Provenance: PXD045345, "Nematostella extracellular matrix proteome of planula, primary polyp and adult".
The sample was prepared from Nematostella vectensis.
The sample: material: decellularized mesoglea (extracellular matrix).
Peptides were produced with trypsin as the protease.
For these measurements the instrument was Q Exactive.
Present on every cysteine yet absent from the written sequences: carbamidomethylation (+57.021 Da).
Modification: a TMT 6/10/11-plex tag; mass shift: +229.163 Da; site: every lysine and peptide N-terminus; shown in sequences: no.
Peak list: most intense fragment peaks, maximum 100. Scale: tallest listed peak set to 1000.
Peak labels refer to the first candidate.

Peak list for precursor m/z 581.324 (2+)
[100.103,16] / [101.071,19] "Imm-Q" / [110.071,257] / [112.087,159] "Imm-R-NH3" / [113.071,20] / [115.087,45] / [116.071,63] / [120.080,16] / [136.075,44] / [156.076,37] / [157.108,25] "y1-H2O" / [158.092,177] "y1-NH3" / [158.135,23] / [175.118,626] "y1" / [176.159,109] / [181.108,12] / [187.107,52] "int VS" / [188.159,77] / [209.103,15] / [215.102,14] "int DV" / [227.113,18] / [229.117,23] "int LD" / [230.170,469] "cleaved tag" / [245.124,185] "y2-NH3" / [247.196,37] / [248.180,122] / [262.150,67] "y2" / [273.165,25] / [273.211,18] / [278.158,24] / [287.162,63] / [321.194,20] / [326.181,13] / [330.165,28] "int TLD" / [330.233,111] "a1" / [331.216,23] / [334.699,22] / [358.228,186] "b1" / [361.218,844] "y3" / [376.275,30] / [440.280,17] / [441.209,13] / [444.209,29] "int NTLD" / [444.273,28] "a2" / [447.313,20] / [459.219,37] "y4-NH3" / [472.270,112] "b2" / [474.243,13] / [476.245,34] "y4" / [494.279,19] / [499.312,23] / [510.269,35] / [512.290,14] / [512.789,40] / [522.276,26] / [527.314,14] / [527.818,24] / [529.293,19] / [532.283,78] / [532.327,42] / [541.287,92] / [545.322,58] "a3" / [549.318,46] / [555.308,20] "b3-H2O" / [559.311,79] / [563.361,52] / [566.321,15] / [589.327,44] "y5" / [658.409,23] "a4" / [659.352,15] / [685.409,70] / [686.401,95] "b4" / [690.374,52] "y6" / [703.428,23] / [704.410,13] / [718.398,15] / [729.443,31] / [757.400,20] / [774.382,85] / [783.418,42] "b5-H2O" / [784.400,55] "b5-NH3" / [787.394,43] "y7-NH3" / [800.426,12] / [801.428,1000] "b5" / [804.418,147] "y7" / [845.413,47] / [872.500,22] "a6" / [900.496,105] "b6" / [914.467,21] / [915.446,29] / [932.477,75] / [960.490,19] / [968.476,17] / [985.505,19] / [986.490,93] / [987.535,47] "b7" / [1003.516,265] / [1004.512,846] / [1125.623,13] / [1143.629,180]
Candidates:
1. QNTLDVSR | 99%
Calculated monoisotopic mass: 1160.6352 Da; Backbone bonds with an ion: 7 of 7; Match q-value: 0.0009; Protein match: Talin (NEMVEDRAFT_v1g159935, A7RL15); Observed mass: 1160.633 Da; Order not fixed by the main ion series: none